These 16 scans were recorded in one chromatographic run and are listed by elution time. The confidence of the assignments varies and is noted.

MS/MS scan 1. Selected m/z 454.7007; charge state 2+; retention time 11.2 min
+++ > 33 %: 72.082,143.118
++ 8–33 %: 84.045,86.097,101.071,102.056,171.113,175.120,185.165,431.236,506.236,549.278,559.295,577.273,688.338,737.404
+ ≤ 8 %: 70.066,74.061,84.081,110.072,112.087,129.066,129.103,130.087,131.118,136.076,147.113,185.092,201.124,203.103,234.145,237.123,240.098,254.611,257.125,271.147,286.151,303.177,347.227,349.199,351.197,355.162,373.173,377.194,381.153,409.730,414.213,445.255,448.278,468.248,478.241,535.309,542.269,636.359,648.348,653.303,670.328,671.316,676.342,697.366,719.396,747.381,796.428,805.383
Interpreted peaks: nothing assigned
Best hit: not identified

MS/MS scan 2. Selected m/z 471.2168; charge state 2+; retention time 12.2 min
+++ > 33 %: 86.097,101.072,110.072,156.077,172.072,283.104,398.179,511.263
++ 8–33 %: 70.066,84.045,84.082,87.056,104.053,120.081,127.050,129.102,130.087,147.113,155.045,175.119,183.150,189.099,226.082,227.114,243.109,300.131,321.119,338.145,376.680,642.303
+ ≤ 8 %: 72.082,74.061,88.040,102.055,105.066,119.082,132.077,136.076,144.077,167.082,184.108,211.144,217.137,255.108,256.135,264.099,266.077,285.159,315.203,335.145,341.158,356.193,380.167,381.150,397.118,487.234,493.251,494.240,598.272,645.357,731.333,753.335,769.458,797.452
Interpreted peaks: 156.077 (y1 +H), 227.114 (y2 +A), 341.158 (y3 +N), 398.179 (y4 +G), 511.263 (y5 +L), 256.135 (y5^2), 642.303 (y6 +M), 172.072 (b2 +GN), 300.131 (b3 +Q), 380.167 (y4-18), 381.150 (y4-17), 494.240 (y5-17), 753.335 (y7-17), 155.045 (b2-17), 283.104 (b3-17), 144.077 (a2), 243.109 (int. NQ), 356.193 (int. LGNA), 487.234 (int. NQML), 84.045 (imm Q-17), 86.097 (imm L/I), 87.056 (imm N), 101.072 (imm Q), 104.053 (imm M), 110.072 (imm H)
Best hit: GNQMLGNAH, probability 0.99

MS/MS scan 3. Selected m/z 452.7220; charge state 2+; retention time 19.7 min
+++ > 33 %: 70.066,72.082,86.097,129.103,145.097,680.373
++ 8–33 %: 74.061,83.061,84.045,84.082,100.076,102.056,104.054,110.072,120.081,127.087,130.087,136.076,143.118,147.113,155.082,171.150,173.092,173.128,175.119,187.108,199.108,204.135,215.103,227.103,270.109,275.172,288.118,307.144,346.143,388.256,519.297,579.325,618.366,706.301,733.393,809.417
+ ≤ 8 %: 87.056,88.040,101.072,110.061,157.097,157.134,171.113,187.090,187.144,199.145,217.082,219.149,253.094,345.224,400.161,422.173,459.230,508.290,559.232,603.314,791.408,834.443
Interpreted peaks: 147.113 (y1 +K), 307.144 (y2 +C(+57.02)), 422.173 (y3 +D), 559.232 (y4 +H), 706.301 (y5 +F), 199.145 (b2 +VV), 129.103 (y1-18), 130.087 (y1-17), 171.150 (a2), 72.082 (imm V), 84.082 (imm K-17), 88.040 (imm D), 110.072 (imm H), 120.081 (imm F)
Best hit: VVFHDC(+57.02)K, probability 0.75; alternatively something unlisted, probability 0.25

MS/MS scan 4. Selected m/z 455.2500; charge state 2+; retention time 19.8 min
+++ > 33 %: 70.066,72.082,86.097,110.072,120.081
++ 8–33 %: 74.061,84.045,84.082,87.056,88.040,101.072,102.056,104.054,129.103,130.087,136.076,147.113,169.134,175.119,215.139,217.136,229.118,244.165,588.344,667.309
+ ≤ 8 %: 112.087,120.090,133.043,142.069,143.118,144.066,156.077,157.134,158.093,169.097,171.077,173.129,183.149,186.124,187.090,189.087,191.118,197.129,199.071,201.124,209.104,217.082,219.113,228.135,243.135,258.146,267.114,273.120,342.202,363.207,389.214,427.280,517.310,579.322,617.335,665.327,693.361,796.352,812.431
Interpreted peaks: 175.119 (y1 +R), 517.310 (y5), 588.344 (y6 +A), 363.207 (y7^2 +H), 812.431 (y8 +S), 158.093 (y1-17), 70.066 (imm P), 74.061 (imm T), 86.097 (imm L/I), 110.072 (imm H), 112.087 (imm R-17)
Best hit: PSHAITGAR, probability 0.80; alternatively something unlisted, probability 0.20

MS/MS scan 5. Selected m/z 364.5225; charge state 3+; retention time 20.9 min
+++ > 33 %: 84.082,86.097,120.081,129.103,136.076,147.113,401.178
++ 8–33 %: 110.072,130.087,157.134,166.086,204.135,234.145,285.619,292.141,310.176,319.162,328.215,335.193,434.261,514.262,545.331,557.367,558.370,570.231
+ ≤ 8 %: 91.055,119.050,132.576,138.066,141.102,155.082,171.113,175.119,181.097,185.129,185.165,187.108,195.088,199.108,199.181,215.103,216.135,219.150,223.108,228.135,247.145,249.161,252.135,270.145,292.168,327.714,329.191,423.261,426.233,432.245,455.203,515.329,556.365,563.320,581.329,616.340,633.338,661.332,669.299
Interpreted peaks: 147.113 (y1 +K), 310.176 (y2 +Y), 423.261 (y3 +I), 155.082 (b2 +PG), 292.141 (b3 +H), 455.203 (b4 +Y), 570.231 (b5 +D), 285.619 (b5^2), 669.299 (b6 +V), 129.103 (y1-18), 130.087 (y1-17), 292.168 (y2-18), 84.082 (imm K-17), 86.097 (imm L/I), 110.072 (imm H), 136.076 (imm Y)
Best hit: PGHYDVIYK, probability 0.99

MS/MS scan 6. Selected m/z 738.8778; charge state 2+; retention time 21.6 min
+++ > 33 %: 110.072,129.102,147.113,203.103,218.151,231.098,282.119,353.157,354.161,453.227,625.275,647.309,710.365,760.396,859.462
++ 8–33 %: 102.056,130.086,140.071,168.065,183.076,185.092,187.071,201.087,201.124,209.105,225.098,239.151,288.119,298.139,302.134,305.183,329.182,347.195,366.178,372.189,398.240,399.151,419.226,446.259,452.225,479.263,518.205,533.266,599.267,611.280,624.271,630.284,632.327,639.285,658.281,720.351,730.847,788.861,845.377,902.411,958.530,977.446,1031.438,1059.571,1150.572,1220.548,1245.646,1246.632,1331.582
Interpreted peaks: 147.113 (y1 +K), 305.183 (y3 +GT), 419.226 (y4 +N), 533.266 (y5 +N), 647.309 (y6 +N), 760.396 (y7 +L), 859.462 (y8 +V), 958.530 (y9 +V), 1059.571 (y10 +T), 1245.646 (y12 +AD), 231.098 (b2 +TE), 302.134 (b3 +A), 518.205 (b5 +DT), 129.102 (y1-18), 130.086 (y1-17), 630.284 (y6-17), 372.189 (y7-17^2), 399.151 (b4-18), 599.267 (b6-18), 203.103 (a2), 288.119 (int. ADT), 102.056 (imm E)
Best hit: TEADTVVLNNNGTK via the M+1 peak, probability 0.99

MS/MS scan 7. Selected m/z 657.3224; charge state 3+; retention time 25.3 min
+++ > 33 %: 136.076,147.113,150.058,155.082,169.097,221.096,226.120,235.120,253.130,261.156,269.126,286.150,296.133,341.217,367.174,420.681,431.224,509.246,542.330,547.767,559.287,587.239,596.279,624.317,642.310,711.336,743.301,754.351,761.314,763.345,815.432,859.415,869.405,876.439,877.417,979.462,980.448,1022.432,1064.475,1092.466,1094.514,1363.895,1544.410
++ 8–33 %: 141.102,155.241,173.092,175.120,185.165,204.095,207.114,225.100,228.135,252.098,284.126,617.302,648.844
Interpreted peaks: 253.130 (y2 +HP), 624.317 (y6), 711.336 (y7 +S), 869.405 (y9 +SA), 1094.514 (y11 +PQ), 547.767 (y11^2), 155.082 (b2 +GP), 269.126 (b3 +N), 763.345 (b8), 876.439 (b9 +L), 859.415 (b18^2), 235.120 (y2-18), 979.462 (y10-18), 980.448 (y10-17), 252.098 (b3-17), 367.174 (int. AASH)
Best hit: GPNQAASHLPQSASGSNIHP, probability 0.90

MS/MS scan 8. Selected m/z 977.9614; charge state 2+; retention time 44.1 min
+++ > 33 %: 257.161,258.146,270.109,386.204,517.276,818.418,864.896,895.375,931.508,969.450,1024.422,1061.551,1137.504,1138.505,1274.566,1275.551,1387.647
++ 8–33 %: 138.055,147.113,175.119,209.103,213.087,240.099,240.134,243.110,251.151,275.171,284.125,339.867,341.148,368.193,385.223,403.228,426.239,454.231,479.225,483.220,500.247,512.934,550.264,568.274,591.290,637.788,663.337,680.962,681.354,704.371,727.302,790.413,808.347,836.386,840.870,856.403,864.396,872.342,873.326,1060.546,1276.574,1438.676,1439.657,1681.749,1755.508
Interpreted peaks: 147.113 (y1 +K), 275.171 (y2 +Q), 403.228 (y3 +Q), 517.276 (y4 +N), 808.347 (y6 +C(+57.02)M), 895.375 (y7 +S), 1024.422 (y8 +E), 1137.504 (y9 +L), 1274.566 (y10 +H), 637.788 (y10^2), 1387.647 (y11 +L), 864.396 (y15^2), 568.274 (b7), 681.354 (b8 +L), 818.418 (b9 +H), 931.508 (b10 +L), 1060.546 (b11 +E), 840.870 (b16^2), 257.161 (y2-18), 258.146 (y2-17), 385.223 (y3-18), 386.204 (y3-17), 500.247 (y4-17), 479.225 (b6-18), 550.264 (b7-18), 969.450 (precursor-17^2), 213.087 (int. PD), 243.110 (int. NQ), 251.151 (int. LH), 270.109 (int. GPD), 284.125 (int. PDA), 341.148 (int. GPDA), 864.896 (y15^2 M+1), 1061.551 (b11 M+1), 1138.505 (y9 M+1)
Best hit: GGLGPDALHLESC(+57.02)MNQQK, probability 0.99

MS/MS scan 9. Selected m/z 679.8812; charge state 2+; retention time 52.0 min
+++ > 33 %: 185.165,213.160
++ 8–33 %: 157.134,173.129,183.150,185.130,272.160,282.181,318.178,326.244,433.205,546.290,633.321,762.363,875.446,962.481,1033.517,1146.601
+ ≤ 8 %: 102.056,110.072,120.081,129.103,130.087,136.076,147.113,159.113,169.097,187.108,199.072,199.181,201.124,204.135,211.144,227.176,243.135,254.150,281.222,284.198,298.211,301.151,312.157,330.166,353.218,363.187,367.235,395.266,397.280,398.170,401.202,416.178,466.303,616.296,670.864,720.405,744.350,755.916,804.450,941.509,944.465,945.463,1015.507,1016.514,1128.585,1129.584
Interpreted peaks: 147.113 (y1 +K), 204.135 (y2 +G), 318.178 (y3 +N), 433.205 (y4 +D), 546.290 (y5 +L), 633.321 (y6 +S), 762.363 (y7 +E), 875.446 (y8 +L), 962.481 (y9 +S), 1033.517 (y10 +A), 1146.601 (y11 +L), 213.160 (b2 +VI), 326.244 (b3 +L), 397.280 (b4 +A), 129.103 (y1-18), 130.087 (y1-17), 187.108 (y2-17), 301.151 (y3-17), 416.178 (y4-17), 616.296 (y6-17), 744.350 (y7-18), 944.465 (y9-18), 945.463 (y9-17), 1015.507 (y10-18), 1128.585 (y11-18), 1129.584 (y11-17), 466.303 (b5-18), 185.165 (a2), 157.134 (int. LA-28), 173.129 (int. SL-28), 185.130 (int. LA), 199.181 (int. IL-28), 201.124 (int. SL), 227.176 (int. IL), 243.135 (int. LE), 254.150 (int. LAS-18), 272.160 (int. LAS), 298.211 (int. ILA), 312.157 (int. SLE-18), 330.166 (int. SLE), 401.202 (int. ASLE), 102.056 (imm E), 1016.514 (y10-18 M+1)
Best hit: VILASLESLDNGK, probability 0.99

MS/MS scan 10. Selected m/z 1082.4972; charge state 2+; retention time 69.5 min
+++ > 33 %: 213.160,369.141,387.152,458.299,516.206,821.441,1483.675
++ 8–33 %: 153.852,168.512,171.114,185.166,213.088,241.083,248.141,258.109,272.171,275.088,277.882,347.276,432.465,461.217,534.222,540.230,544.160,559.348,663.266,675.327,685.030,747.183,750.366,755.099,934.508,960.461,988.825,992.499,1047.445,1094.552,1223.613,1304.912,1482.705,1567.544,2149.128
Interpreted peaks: 821.441 (y7), 934.508 (y8 +L), 1094.552 (y9 +C(+57.02)), 1482.705 (y12 +MEQ), 387.152 (b3 +EEQ), 534.222 (b4 +F), 241.083 (b2-18), 369.141 (b3-18), 516.206 (b4-18), 663.266 (b5-18)
Best hit: EEQFFMEQC(+57.02)LPDYSLVK via the M+1 peak, probability 0.85; alternatively something unlisted, probability 0.15

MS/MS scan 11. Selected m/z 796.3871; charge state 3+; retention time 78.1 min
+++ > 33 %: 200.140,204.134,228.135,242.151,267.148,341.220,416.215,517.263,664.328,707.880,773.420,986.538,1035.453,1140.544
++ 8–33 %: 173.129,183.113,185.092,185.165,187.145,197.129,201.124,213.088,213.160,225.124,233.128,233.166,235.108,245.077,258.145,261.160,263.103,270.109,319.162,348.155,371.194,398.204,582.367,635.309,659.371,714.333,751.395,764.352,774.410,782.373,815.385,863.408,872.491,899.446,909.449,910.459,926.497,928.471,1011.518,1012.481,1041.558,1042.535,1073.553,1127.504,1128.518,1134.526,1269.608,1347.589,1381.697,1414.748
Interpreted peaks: 204.134 (y2 +GK), 319.162 (y3 +D), 416.215 (y4 +P), 517.263 (y5 +T), 664.328 (y6 +F), 1012.481 (y10), 1127.504 (y11 +D), 1347.589 (y13 +GY), 228.135 (b2 +NL), 341.220 (b3 +I), 582.367 (b5 +QI), 398.204 (y4-18), 910.459 (b8-17), 200.140 (a2), 270.109 (int. PDG)
Best hit: NLIQITN(+0.98)ELGYDGGSFFTPDGK, probability 0.60; alternatively NLIQITNELGYDGGSFFTPDGK via the M+1 peak, probability 0.30; alternatively something unlisted, probability 0.10
Either deamidation, or the instrument picked a heavier isotope.

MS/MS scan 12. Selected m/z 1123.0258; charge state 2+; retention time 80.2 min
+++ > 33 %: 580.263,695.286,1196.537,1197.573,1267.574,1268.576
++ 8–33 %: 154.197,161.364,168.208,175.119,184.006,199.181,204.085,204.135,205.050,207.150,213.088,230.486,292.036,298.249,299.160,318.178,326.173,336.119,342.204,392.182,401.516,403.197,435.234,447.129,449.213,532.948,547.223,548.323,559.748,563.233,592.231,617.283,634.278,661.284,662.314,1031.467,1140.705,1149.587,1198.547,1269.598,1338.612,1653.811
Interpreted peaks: 204.135 (y2 +GK), 318.178 (y3 +N), 449.213 (y4 +M), 580.263 (y5 +M), 695.286 (y6 +D), 1196.537 (y11), 1267.574 (y12 +A), 1338.612 (y13 +A), 563.233 (y5-17), 213.088 (b2-18), 326.173 (b3-18), 661.284 (b6-18), 1031.467 (b10-17), 336.119 (int. YDG), 392.182 (int. IYD), 403.197 (int. PSAF), 1268.576 (y12 M+1)
Best hit: ETIYDGLNAAPSAFVDMMNGK via the M+1 peak, probability 0.85; alternatively something unlisted, probability 0.15

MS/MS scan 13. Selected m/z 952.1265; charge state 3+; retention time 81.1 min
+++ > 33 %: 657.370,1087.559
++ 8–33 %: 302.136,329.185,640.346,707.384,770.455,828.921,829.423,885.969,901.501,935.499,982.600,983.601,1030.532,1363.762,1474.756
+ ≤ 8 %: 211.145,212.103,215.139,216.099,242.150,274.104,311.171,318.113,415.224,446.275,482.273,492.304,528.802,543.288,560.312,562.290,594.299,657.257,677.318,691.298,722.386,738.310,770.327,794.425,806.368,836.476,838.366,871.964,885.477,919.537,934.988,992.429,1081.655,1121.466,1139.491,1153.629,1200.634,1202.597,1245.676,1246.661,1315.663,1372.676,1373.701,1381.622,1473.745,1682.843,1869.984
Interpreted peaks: 446.275 (y4), 560.312 (y5 +N), 657.370 (y6 +P), 329.185 (y6^2), 770.455 (y7 +L), 901.501 (y8 +M), 1030.532 (y9 +E), 1087.559 (y10 +G), 1200.634 (y11 +I), 1315.663 (y12 +D), 1372.676 (y13 +G), 1473.745 (y14 +T), 302.136 (b3 +TAE), 415.224 (b4 +L), 562.290 (b5 +F), 677.318 (b6 +D), 806.368 (b7 +E), 992.429 (b9 +EG), 1139.491 (b10 +F), 543.288 (y5-17), 640.346 (y6-17), 1121.466 (b10-18), 211.145 (int. LP), 212.103 (int. PN), 215.139 (int. TI), 242.150 (int. LQ), 274.104 (int. TGD), 318.113 (int. GEM), 1474.756 (y14 M+1)
Best hit: TAELFDEEGFLQTGDIGEMLPNGTIR via the M+1 peak, probability 0.80; alternatively TAELFDEEGFLQ(+0.98)TGDIGEMLPNGTIR, probability 0.20
Either deamidation, or the instrument picked a heavier isotope.

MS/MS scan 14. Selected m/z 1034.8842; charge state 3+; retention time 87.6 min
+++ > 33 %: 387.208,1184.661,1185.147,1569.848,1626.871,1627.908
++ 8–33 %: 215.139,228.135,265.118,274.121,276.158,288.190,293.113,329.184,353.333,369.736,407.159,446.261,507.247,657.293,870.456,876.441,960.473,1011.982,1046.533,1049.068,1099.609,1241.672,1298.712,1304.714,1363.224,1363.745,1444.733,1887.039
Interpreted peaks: 276.158 (y2 +EK), 446.261 (y4 +AV), 876.441 (y8), 1046.533 (y10 +GL), 1626.871 (y16), 1049.068 (y20^2), 1184.661 (y23^2 +ATV), 1298.712 (y25^2 +N(+0.98)I), 1363.224 (y26^2 +E), 1444.733 (y27^2 +Y), 215.139 (b2 +LT), 507.247 (b4 +YE)
Best hit: LTYEN(+0.98)IATVVFSHPLIGTVGLTEAEAVEK, probability 0.30; alternatively something unlisted, probability 0.70

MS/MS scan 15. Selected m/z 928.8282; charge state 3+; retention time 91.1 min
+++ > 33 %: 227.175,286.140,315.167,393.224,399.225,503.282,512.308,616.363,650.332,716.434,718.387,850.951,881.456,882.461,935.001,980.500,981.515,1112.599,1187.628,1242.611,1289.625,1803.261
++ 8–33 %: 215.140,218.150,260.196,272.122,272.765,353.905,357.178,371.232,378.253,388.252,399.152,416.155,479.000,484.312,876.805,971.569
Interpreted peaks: 260.196 (y2 +LK), 388.252 (y3 +Q), 503.282 (y4 +D), 616.363 (y5 +L), 1187.628 (y10), 286.140 (b3 +GDI), 399.225 (b4 +I), 512.308 (b5 +L), 371.232 (y3-17), 484.312 (a5), 272.122 (int. DGV), 315.167 (int. NLS), 357.178 (int. LDQ), 416.155 (int. WDN)
Best hit: GDIILLATDGVWDNLSEQQVLDQLK via the M+1 peak, probability 0.90

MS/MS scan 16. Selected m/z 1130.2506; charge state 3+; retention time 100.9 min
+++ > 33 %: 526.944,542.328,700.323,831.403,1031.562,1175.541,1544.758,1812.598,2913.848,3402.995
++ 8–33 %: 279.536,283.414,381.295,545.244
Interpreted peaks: 542.328 (y5), 831.403 (y7 +C(+57.02)E), 1175.541 (y10 +SEQ), 1544.758 (y13 +LQQ)
Best hit: TVLQMSAATALANWSLALLQQSEQC(+57.02)EQLGPK via the M+2 peak, probability 0.55; alternatively something unlisted, probability 0.45

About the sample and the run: Protease: trypsin. Frag. method: HCD.